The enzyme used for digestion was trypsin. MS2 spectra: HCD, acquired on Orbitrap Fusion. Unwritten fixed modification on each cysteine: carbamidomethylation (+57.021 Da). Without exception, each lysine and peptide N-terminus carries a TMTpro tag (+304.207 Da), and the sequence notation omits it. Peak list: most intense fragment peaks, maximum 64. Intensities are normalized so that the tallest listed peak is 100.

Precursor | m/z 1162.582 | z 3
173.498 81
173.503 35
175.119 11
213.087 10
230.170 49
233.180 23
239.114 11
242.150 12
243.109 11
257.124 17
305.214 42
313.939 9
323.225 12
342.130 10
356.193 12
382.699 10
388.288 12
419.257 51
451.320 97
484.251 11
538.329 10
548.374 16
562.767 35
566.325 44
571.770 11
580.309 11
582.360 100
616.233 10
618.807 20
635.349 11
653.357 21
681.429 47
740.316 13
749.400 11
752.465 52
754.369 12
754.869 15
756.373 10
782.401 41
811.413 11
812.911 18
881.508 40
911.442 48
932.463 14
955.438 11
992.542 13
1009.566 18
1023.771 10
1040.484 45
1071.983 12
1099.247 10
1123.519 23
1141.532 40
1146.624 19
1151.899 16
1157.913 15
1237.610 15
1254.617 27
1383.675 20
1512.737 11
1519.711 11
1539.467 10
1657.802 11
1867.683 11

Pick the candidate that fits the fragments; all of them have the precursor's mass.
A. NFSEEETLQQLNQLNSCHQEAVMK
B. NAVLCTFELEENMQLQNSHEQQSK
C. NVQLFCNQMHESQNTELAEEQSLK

A (NFSEEETLQQLNQLNSCHQEAVMK).

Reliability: very high
Assignments:
  451.32 y1
  582.36 y2
  681.43 y3
  752.47 y4
  881.51 y5
  1009.57 y6
  1146.62 y7
  754.37 y10^2
  419.26 b1
  566.33 b2
  653.36 b3
  782.40 b4
  911.44 b5
  1040.48 b6
  1141.53 b7
  1254.62 b8
  992.54 y6-NH3
  635.35 b3-H2O
  1123.52 b7-H2O
  538.33 a2
  242.15 internal LQ
  243.11 internal NQ
  257.12 internal QQ
  356.19 internal QLN
  484.25 internal QQLN
  305.21 intact tag
  754.87 y10^2 isotope